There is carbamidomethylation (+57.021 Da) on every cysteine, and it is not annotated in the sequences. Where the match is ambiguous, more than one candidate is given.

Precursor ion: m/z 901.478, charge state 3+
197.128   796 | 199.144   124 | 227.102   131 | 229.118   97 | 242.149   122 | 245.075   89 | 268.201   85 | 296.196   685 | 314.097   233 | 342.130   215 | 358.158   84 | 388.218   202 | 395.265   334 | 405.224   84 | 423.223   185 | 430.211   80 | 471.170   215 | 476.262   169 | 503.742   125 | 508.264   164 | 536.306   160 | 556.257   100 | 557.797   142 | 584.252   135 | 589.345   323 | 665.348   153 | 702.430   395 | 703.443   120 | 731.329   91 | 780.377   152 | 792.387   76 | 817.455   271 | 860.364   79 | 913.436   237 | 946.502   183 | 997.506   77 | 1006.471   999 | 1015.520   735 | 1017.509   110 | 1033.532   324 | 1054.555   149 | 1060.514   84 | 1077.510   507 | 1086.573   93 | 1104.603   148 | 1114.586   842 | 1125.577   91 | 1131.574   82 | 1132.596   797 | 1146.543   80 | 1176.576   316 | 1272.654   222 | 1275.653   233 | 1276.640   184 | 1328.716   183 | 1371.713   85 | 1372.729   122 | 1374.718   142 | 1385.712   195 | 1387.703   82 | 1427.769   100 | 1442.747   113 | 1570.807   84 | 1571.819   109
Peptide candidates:
  HGPIALIDESVPVIVVAPEDDLFEK (90%)
PTMs: none; Molecular formula: C124H196N28O39; Calculated mass: 2701.4214 Da; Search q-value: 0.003; Source protein: Glutamine--fructose-6-phosphate aminotransferase [isomerizing] (glmS, N0BAZ5); Measured neutral mass: 2701.412 Da; Residues the ladder does not order: H1-I4, P12-V13, I14-D21, F23-K25
Peaks accounted for:
296.196	internal VPV
342.130	internal PED
358.158	internal IDE
395.265	internal PIAL
405.224	b4
423.223	y3
476.262	b5
508.264	b10-H2O^2
536.306	y4
557.797	b11-H2O^2
589.345	b6
702.430	b7
817.455	b8
946.502	b9
1015.520	b10-H2O
1033.532	b10
1104.603	a11
1114.586	b11-H2O
1132.596	b11
1328.716	b13
1374.718	y12

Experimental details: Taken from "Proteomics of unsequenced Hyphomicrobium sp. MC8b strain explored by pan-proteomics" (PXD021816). Sampled organism(s): Hyphomicrobium sp. MC8b. Conditions of this sample: strain: MC8b; material: cells; medium: mineral minimal medium; time: exponential phase; genome: PRJEB40967. Peptides were generated by digestion with trypsin. Spectra from Q Exactive HF.